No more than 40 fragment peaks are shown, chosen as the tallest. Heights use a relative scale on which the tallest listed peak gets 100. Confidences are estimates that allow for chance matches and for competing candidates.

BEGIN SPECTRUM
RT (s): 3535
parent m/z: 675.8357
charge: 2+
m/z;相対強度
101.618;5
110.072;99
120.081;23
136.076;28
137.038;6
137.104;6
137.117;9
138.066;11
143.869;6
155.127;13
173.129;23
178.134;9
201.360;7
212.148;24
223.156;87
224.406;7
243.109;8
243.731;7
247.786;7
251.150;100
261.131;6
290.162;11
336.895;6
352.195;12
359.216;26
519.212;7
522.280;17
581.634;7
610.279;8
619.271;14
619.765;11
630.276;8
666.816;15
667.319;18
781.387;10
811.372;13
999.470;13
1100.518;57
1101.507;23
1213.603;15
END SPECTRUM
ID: HLTSMATSYFGK(+8.01), probability 99%
Molecular formula: C54[13C]6H91N13[15N]2O18S; Calculated monoisotopic mass: 1349.6529 Da; Mass error: +2.9 ppm; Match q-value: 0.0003; Observed mass: 1349.657 Da; Order not shown by the fragments: S4-S8
Fragment ions:
mz,ion
155.127,y(1)
212.148,y(2)
359.216,y(3)
522.280,y(4)
999.470,y(9)
1100.518,y(10)
1213.603,y(11)
251.150,b(2)
352.195,b(3)
137.117,y(1)-H2O
811.372,b(8)-H2O
223.156,a(2)
667.319,precursor-NH3++
110.072,imm H
120.081,imm F
136.076,imm Y

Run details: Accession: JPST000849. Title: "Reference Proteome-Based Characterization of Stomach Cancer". Organism of origin: Homo sapiens. Proteins were subjected to digestion with trypsin. The peptide ions were fragmented by HCD; the mass spectrometer was Q Exactive.